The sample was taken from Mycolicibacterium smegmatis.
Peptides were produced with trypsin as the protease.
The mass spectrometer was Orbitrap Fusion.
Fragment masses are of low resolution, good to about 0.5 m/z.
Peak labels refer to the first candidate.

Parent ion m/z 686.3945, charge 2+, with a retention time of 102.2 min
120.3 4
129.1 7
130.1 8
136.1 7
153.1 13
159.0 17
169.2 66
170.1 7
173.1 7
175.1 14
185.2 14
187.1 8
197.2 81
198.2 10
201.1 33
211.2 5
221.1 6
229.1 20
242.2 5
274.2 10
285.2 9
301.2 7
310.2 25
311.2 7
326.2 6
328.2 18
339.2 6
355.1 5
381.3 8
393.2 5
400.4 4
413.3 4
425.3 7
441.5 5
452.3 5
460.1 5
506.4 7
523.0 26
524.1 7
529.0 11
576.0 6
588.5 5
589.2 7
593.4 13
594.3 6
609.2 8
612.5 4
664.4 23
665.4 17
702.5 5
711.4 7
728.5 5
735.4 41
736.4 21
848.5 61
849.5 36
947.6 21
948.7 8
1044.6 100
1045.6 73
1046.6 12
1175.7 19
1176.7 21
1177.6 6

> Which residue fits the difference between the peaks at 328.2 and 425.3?
They sit 97.1 apart, and that matches proline (P) (residue mass 97.1).

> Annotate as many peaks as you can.
175.1 [y1] | 393.2 [y3] | 593.4 [y5] | 664.4 [y6] | 735.4 [y7] | 848.5 [y8] | 947.6 [y9] | 1044.6 [y10] | 523.0 [y10^2+] | 1175.7 [y11] | 588.5 [y11^2+] | 197.2 [b2] | 328.2 [b3] | 425.3 [b4] | 229.1 [y2-17] | 310.2 [b3-18] | 169.2 [a2] | 594.3 [y5 13C] | 736.4 [y7 13C] | 849.5 [y8 13C] | 948.7 [y9 13C] | 1045.6 [y10 13C]

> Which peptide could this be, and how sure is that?
VPMPVIAASLFAR (99%)

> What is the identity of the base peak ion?
The peak at m/z 1044.6 comes from y10, that is, the last 10 residues (PVIAASLFAR), charge 1+.

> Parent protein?
6-phosphogluconate dehydrogenase, decarboxylating (MSMEG_0002, A0QND7), residues 252 to 264.

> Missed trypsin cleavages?
The peptide contains none.